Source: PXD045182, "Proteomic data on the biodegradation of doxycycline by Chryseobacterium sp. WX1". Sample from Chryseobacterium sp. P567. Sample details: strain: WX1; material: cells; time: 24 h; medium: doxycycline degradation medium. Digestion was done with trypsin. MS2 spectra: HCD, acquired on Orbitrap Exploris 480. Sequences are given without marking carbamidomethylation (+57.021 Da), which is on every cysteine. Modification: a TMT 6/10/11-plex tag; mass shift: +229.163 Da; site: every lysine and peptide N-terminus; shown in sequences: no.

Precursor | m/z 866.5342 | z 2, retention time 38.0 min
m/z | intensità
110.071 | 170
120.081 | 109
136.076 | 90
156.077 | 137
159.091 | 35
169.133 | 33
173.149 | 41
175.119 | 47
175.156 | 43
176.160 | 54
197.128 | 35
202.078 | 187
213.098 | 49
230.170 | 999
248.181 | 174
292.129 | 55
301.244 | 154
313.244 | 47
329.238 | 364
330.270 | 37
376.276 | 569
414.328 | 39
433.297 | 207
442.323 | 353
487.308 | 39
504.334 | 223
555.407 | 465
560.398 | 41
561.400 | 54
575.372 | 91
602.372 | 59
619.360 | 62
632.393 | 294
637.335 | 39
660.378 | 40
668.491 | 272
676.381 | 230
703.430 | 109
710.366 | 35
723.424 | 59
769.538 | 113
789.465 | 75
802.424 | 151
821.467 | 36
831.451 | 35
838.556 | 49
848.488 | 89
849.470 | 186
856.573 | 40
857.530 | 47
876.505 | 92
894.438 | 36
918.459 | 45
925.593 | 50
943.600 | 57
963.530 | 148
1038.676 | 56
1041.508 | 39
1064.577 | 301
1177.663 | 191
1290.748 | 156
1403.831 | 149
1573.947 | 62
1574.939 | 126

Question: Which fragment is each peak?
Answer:
m/z 230.170: tag ion
m/z 301.244: a1
m/z 329.238: b1
m/z 376.276: y1
m/z 414.328: a2
m/z 433.297: y2
m/z 442.323: b2
m/z 555.407: b3
m/z 619.360: y4
m/z 668.491: b4
m/z 676.381: y5
m/z 769.538: b5
m/z 789.465: y6
m/z 838.556: b6-H2O
m/z 856.573: b6
m/z 857.530: prec-H2O 2+
m/z 876.505: y7
m/z 925.593: b7-H2O
m/z 943.600: b7
m/z 963.530: y8
m/z 1038.676: b8-H2O
m/z 1064.577: y9
m/z 1177.663: y10
m/z 1290.748: y11
m/z 1403.831: y12

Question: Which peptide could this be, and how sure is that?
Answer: VILITSSIGGEGK
Reliability: secure
Not ruled out: nothing close

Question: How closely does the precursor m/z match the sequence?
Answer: The m/z should be 866.5347 in theory, so the error is -0.5 ppm.

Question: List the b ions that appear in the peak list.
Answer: b1, b2, b3, b4, b5, b6 and b7.

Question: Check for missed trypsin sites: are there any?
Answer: It has none.

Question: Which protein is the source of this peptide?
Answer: non-specific protein-tyrosine kinase (EU348_12755, A0A411DNQ4, Chryseobacterium indologenes), residues 616 to 628 (other genes whose proteins hold it: 1).